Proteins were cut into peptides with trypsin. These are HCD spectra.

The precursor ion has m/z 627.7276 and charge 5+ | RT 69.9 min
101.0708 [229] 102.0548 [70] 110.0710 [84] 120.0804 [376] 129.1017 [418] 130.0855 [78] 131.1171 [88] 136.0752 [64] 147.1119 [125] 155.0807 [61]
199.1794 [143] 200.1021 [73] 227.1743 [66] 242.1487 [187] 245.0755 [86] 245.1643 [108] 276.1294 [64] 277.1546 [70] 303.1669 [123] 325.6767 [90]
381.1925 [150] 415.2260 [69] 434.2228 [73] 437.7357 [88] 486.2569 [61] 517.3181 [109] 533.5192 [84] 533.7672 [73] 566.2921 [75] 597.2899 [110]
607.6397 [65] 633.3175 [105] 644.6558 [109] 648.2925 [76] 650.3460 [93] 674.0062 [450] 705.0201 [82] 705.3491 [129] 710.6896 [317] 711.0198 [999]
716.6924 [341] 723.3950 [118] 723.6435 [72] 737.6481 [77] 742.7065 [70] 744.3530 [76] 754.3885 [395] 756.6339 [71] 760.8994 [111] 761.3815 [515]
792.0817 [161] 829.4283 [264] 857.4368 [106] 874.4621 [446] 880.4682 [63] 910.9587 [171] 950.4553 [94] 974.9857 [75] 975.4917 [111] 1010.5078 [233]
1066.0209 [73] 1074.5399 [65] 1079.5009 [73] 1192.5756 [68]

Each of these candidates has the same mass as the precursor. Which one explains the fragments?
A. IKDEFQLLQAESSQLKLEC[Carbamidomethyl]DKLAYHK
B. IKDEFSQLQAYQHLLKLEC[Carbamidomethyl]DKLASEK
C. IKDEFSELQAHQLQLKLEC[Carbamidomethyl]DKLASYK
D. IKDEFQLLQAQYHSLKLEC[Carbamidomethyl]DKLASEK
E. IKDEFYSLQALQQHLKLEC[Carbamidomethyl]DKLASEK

D fits best.

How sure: 99%
Fragment ions: 101.0708 -> immonium Q, 102.0548 -> immonium E, 110.0710 -> immonium H, 120.0804 -> immonium F, 129.1017 -> y1-H2O, 130.0855 -> y1-NH3, 136.0752 -> immonium Y, 147.1119 -> y1, 199.1794 -> internal LL-CO, 200.1021 -> internal QA, 227.1743 -> internal LL, 242.1487 -> internal QL, 245.0755 -> internal DE, 381.1925 -> b6++, 434.2228 -> y4, 437.7357 -> b7++, 486.2569 -> b4, 607.6397 -> y15+++, 633.3175 -> b5, 674.0062 -> y17+++, 716.6924 -> y18+++, 744.3530 -> b6-NH3, 754.3885 -> y19+++, 760.8994 -> y13++, 761.3815 -> b6, 792.0817 -> y20+++, 829.4283 -> y14++, 857.4368 -> b7-NH3, 874.4621 -> b7, 910.9587 -> y15++, 950.4553 -> y8, 974.9857 -> y16++, 975.4917 -> y16++ M+1, 1010.5078 -> y17++, 1066.0209 -> y18-NH3++, 1074.5399 -> y18++, 1079.5009 -> y9, 1192.5756 -> y10